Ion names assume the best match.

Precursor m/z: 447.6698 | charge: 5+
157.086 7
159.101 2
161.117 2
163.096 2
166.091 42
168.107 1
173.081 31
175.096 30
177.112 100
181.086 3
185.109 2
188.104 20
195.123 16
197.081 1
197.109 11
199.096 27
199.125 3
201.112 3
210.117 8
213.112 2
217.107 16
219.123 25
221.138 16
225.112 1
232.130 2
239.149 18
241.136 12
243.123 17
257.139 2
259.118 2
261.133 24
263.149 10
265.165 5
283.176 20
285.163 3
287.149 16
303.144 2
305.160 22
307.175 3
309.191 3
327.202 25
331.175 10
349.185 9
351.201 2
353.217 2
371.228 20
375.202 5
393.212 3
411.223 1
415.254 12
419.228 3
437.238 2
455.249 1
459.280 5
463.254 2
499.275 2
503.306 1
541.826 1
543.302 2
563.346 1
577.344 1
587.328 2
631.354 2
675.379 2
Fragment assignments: 307.175 (b5^2), 541.826 (b10^2), 577.344 (b11^2)
Likeliest peptide: SRVNRLSVLGAITSVQHRLK - toss-up
Precursor neutral mass: 2233.313 Da

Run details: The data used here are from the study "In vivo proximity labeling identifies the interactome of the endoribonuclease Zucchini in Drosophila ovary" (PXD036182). Material from Drosophila melanogaster was analysed. Recorded for this sample: material: ovary; genotype: transgenic Zucchini-TurboID; treatment: bait: Zucchini-TurboID; extract: streptavidin-enriched biotinylated peptides. Digestion protease: trypsin. Instrument: Orbitrap Eclipse; fragmentation: HCD.